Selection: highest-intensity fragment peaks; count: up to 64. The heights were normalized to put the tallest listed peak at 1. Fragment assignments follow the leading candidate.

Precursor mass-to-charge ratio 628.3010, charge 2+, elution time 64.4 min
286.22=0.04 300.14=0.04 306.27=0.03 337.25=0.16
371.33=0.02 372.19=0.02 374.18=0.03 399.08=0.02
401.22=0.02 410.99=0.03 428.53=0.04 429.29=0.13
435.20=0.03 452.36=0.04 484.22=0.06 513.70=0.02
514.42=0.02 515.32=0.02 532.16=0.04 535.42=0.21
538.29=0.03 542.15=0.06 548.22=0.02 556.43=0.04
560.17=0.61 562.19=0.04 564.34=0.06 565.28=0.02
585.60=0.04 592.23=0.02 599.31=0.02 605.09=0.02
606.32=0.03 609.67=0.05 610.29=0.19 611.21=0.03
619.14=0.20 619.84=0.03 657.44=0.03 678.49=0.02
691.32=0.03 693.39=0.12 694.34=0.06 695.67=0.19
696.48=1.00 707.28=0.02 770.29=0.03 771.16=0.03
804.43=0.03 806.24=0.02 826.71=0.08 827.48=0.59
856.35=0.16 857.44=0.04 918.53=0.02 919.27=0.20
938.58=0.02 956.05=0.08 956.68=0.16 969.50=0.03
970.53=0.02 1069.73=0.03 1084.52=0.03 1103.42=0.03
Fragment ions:
- y9, 956.68
- y10^2, 535.42
- b6-18, 691.32
- a4, 435.20
- precursor-18^2, 619.14
Sequence: DAIYVFGGDNGK
Chance of being right: 45%
Neutral mass: 1254.587 Da

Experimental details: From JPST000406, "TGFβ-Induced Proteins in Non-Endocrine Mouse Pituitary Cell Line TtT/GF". organism=Mus musculus. Digestion of the proteins employed trypsin. The peptides were measured on LTQ Orbitrap. The fragment scans are low resolution (about ±0.5 m/z).